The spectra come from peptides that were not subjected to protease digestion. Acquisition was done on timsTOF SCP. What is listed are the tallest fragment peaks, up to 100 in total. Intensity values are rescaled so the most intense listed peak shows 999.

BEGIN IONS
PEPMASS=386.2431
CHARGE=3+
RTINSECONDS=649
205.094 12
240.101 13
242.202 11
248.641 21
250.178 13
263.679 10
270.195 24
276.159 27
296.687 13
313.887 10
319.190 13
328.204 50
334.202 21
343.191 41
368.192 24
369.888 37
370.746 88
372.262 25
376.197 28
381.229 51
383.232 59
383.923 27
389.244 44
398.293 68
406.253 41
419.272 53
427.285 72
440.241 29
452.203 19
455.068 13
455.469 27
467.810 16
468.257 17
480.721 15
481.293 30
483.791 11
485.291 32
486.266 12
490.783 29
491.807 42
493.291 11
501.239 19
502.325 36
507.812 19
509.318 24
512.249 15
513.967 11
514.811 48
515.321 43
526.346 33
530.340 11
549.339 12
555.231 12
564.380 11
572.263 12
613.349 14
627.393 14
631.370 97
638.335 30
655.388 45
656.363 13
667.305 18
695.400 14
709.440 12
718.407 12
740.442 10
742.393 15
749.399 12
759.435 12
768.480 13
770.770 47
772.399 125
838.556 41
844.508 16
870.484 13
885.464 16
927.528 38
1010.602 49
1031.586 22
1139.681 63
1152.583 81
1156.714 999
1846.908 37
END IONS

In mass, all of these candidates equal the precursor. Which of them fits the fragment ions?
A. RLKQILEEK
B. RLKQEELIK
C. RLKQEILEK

Best fit: C
The b and y ion matches total 8 for A, 10 for B and 13 for C.

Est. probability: 90%
What each peak is:
  276.16 y2
  389.24 y3
  502.33 y4
  631.37 y5
  759.44 y6
  270.20 b2
  398.29 b3
  526.35 b4
  263.68 b4^2+
  655.39 b5
  328.20 b5^2+
  768.48 b6
  1010.60 b8
  485.29 y4-NH3
  613.35 y5-H2O
  742.39 y6-NH3
  870.48 y7-NH3
  491.81 y8-H2O^2+
  509.32 b4-NH3
  319.19 b5-H2O^2+
  242.20 a2
  627.39 a5
  1156.71 precursor